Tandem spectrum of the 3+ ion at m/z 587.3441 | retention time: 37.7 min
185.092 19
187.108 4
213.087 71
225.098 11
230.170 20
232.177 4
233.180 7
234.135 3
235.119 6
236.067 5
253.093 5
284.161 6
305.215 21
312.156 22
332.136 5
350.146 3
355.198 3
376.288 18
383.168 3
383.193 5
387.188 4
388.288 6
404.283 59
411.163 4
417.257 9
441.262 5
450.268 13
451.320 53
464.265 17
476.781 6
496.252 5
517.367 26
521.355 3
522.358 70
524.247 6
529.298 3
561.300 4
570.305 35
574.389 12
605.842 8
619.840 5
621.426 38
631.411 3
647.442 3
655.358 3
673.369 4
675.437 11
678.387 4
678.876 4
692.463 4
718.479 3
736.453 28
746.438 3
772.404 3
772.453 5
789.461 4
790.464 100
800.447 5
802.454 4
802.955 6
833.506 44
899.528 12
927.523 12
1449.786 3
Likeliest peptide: (tmtpro)-VLGTDHPDVAK(tmtpro)
Assignment confidence: 99%
Elemental formula: C66[13C]14H132N16[15N]4O23
Calculated mass: 1759.0125 Da
Precursor mass error: -1.2 ppm
Intensity explained: 83%
Backbone bonds with an ion: 10 of 10
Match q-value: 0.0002
Source protein: Kinesin light chain 4 (Klc4, Q5PQM2)
Protein's organism: Rattus norvegicus
Measured neutral mass: 1759.010 Da
Order taken from the database: none
Fragment assignments: 185.092 is internal-PD-28; 213.087 is internal-PD; 225.098 is internal-DH-28; 235.119 is internal-HP; 253.093 is internal-DH; 305.215 is cleaved tag; 312.156 is internal-PDV; 350.146 is internal-DHP; 376.288 is a(1); 383.193 is internal-PDVA; 387.188 is internal-LGTD; 404.283 is b(1); 411.163 is internal-GTDH; 417.257 is y(5)^2; 451.320 is y(1); 464.265 is b(6)^2; 476.781 is y(6)-18^2; 517.367 is b(2); 522.358 is y(2); 561.300 is b(8)-18^2; 570.305 is b(8)^2; 574.389 is b(3); 619.840 is b(9)^2; 621.426 is y(3); 647.442 is a(4); 655.358 is b(10)^2; 675.437 is b(4); 678.876 is y(10)^2; 736.453 is y(4); 772.453 is b(5)-18; 790.464 is b(5); 833.506 is y(5); 899.528 is a(6); 927.523 is b(6)

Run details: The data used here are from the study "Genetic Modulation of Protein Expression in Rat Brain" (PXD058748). The sample analysed here came from Rattus norvegicus. Recorded for this sample: material: whole brain. Protein cleavage by trypsin. Mass spectrometer Orbitrap Fusion, fragmentation HCD.